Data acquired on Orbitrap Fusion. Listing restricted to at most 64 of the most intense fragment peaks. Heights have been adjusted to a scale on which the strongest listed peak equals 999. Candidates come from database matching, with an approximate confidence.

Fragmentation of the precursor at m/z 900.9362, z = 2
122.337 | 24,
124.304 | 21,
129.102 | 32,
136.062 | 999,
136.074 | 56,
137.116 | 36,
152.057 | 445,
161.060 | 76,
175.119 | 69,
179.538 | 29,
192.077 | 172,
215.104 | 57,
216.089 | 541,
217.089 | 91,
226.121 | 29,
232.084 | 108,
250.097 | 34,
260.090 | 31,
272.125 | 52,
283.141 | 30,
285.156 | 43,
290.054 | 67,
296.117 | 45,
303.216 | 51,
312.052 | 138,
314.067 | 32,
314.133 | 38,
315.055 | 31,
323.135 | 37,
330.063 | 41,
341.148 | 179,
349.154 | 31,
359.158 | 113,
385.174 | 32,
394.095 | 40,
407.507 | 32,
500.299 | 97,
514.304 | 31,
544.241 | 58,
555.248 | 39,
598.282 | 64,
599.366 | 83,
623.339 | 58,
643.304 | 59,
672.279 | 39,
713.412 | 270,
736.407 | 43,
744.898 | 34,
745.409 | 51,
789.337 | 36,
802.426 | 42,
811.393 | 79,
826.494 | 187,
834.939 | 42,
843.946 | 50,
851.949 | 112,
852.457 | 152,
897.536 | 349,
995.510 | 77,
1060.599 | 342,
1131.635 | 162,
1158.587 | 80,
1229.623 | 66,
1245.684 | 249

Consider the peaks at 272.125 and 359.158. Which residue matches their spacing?
The interval measures 87.033 and matches serine (S), residue mass 87.032.

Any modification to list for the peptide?
Yes, the peptide is modified: phosphorylation on S13.

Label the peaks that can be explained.
897.536 = y8-H3PO4, 1060.599 = y9-H3PO4, 713.412 = y6-H3PO4, 1245.684 = y11-H3PO4, 826.494 = y7-H3PO4, 341.148 = b4-H2O, 1131.635 = y10-H3PO4, 852.457 = prec-H3PO4 2+ M+1, 359.158 = b4, 851.949 = prec-H3PO4 2+, 500.299 = y4-H3PO4, 599.366 = y5-H3PO4, 1158.587 = y9, 811.393 = y6, 995.510 = y8, 175.119 = y1, 1229.623 = y10, 598.282 = y4, 643.304 = b7, 623.339 = y11-H3PO4 2+, 215.104 = b2, 136.074 = imm(Y), 272.125 = b3, 745.409 = y14-H3PO4 2+ M+1, 303.216 = y2, 285.156 = internal-VNA, 802.426 = y15-H3PO4 2+, 555.248 = b6-NH3, 789.337 = b8-NH3, 744.898 = y14-H3PO4 2+, 349.154 = internal-NAY, 260.090 = internal-DGS

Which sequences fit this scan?
VDGSVNAYAINVS[Phospho]QKR
Reliability: 99%
Also possible: nothing close

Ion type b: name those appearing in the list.
b2, b3, b4 and b7.

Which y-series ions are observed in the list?
y1, y2, y4, y6, y8, y9 and y10.

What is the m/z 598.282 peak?
Identity of m/z 598.282: y4 - the last 4 residues (SQKR), charge 1+.